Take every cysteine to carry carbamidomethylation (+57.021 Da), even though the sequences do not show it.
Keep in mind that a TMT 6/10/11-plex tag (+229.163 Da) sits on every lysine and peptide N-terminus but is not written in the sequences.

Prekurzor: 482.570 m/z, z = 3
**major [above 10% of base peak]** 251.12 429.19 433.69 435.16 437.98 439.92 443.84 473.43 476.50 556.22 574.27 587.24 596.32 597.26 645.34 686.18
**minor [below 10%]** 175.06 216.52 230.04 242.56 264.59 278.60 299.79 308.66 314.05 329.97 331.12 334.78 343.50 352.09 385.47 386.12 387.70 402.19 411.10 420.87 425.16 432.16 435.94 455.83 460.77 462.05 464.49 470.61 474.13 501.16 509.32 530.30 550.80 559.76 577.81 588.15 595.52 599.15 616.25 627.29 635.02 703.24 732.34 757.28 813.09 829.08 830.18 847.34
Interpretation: TAATASDS(ph)TRR - 85%; alternatively TAATASDST(ph)RR - 10%
The fragments leave the site open.
Modified residues: phosphorylation on S8
Formula: C51[13C]4H98N18[15N]O24P
Calculated monoisotopic mass: 1444.6874 Da
Backbone bonds with an ion: 7 of 10
Residues whose order the peaks leave open: T1-A2, A3-T4, T9-R10
Peaks accounted for under the best match:
175.06	y1
251.12	y4-H3PO4++
308.66	y5-H3PO4++
352.09	y6-H3PO4++
387.70	y7-H3PO4++
402.19	b2
432.16	y3
473.43	b3 or y9-H3PO4++
476.50	precursor-H2O+++
501.16	y4-H3PO4
556.22	b4-H2O
574.27	b4
587.24	b10-H3PO4++
599.15	y4
616.25	y5-H3PO4
645.34	b5
703.24	y6-H3PO4
732.34	b6
847.34	b7

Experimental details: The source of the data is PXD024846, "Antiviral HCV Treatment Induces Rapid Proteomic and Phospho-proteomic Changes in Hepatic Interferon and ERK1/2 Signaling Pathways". Species of origin: Homo sapiens. The sample: material: liver biopsy; clinical group: chronic hepatitis C virus infection; treatment: before and after direct-acting antiviral therapy mixed in TMT plex. MS/MS acquired on Orbitrap Fusion. Fragment tolerance: 0.5 m/z.